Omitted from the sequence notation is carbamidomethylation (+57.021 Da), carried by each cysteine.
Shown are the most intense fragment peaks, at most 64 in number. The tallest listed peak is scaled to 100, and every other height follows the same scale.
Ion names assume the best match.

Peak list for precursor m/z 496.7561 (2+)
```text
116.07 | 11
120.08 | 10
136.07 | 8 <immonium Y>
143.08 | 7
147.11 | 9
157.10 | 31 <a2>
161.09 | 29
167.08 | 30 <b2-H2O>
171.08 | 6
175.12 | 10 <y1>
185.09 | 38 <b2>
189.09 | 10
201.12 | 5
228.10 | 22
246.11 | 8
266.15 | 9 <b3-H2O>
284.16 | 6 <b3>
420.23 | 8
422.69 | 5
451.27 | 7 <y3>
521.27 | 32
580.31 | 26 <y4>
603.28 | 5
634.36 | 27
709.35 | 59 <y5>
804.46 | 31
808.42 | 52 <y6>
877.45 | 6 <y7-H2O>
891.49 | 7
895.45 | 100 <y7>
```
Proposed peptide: PSVEELYR
Assignment confidence: secure
Monoisotopic mass: 991.4975 Da
Mass error: +0.2 ppm
Bond coverage: 6 of 7
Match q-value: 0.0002
Source protein: Apoptosis inhibitor 5 (API5, A0A8P0SC54)
Protein's organism: Canis lupus

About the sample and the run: The specimen is from Canis lupus familiaris. Serum-free media cleared by stepwise centrifugation and 0.22 µm filtration; sEVs pelleted by ultracentrifugation (P100); TCA precipitation; DTT/iodoacetic acid; trypsin; SCX and C18 tip cleanup; EASY-nLC 1200 with Q Exactive Plus, data-dependent MS/MS. Experimental condition: strain: MDCK; material: small extracellular vesicles (100,000 g pellet) from conditioned medium; medium: culture medium without fetal bovine serum. Protease: trypsin.